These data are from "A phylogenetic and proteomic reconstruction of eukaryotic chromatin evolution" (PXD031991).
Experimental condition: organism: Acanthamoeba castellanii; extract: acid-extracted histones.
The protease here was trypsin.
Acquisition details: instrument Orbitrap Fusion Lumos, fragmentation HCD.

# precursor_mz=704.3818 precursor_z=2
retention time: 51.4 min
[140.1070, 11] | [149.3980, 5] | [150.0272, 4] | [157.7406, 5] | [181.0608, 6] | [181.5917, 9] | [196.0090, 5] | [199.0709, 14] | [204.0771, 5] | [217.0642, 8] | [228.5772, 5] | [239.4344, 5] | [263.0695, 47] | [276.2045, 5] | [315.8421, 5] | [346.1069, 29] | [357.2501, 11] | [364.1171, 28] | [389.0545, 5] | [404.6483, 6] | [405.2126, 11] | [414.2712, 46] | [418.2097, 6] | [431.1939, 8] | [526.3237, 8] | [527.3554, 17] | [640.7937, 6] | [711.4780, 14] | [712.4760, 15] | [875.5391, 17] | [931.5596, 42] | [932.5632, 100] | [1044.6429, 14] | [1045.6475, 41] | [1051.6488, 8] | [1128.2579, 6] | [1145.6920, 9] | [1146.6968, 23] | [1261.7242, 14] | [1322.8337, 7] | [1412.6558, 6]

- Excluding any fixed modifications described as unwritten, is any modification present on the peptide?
  Yes, namely oxidation on M1 and propionylation on K7.

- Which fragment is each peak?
  b2-CH4SO 199.0709, b2 263.0695, b3-H2O 346.1069, y3 357.2501, b3 364.1171, int(GYK(prop)) 405.2126, y4 414.2712, y5 527.3554, y6 711.4780, y8 931.5596, y9 1044.6429, y10 1145.6920

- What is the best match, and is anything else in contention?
  M(ox)DTIGYK(prop)IGPIK (90%)

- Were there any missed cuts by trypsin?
  No missed sites.